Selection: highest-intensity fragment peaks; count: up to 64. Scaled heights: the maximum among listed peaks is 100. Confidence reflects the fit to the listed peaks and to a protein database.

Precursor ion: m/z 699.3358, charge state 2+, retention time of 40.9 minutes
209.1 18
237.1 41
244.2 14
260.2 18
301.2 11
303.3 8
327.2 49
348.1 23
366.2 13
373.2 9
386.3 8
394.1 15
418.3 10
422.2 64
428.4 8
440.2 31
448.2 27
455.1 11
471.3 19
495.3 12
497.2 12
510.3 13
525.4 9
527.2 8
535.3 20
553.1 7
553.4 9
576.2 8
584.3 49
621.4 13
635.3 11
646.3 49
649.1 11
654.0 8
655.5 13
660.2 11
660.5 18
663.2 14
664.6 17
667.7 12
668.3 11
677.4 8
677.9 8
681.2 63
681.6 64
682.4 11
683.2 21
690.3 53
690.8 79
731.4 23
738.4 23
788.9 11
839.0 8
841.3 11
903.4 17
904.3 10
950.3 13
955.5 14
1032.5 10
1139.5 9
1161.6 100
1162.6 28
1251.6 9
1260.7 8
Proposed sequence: HVEETAAPDGMLK, 0.99
PTMs: none
Monoisotopic mass: 1396.6657 Da
Precursor mass error: -6.2 ppm
Matched intensity: 37%
Cleavages seen: 9 of 12
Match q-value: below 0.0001
Order not shown by the fragments: T5-A6, P8-D9, G10-M11
Fragment annotation: 1161.6 (y11); 690.8 (p-H2O++); 237.1 (b2); 1162.6 (y11 isotope); 448.2 (y4); 731.4 (y7); 738.4 (b7); 348.1 (b3-H2O); 260.2 (y2); 209.1 (a2); 660.5 (y6); 903.4 (y9); 366.2 (b3); 950.3 (b9); 495.3 (b4); 1032.5 (y10); 904.3 (y9 isotope); 1251.6 (b12); 373.2 (y3-H2O); 1260.7 (y12)

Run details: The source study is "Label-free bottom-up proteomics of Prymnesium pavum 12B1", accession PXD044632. The biological material was derived from Prymnesium parvum. Conditions of this sample: strain: 12B1; material: lyophilized cell pellet; extract: tryptic peptides (urea/SDS lysate). Proteolysis: trypsin. Data were collected with CID fragmentation on Orbitrap Fusion. Fragments were measured at unit resolution, so match them within 0.5 m/z.